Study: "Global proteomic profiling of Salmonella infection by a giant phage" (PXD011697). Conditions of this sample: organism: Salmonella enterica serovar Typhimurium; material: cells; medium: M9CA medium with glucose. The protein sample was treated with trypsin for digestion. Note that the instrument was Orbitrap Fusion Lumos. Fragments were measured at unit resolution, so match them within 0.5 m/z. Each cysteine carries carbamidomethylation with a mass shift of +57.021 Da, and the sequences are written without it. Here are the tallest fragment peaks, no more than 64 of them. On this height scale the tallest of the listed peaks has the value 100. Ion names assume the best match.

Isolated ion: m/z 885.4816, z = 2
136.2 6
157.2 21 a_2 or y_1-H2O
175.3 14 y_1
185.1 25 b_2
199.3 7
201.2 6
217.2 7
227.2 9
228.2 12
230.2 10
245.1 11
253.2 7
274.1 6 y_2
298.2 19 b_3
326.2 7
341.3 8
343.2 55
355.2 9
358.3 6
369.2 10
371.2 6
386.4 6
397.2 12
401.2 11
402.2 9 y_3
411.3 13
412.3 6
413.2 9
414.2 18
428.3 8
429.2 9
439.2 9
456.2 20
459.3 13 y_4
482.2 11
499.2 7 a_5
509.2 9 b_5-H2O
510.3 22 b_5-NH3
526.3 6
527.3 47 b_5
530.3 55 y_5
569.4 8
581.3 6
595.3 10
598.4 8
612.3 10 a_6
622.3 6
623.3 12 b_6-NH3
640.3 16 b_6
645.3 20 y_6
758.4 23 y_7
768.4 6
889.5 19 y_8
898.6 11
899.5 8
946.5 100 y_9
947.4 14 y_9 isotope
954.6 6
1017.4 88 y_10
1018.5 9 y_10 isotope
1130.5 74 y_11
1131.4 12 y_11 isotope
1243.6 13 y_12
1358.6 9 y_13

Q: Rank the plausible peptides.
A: AIINDILAGMLDAGQVR (0.99)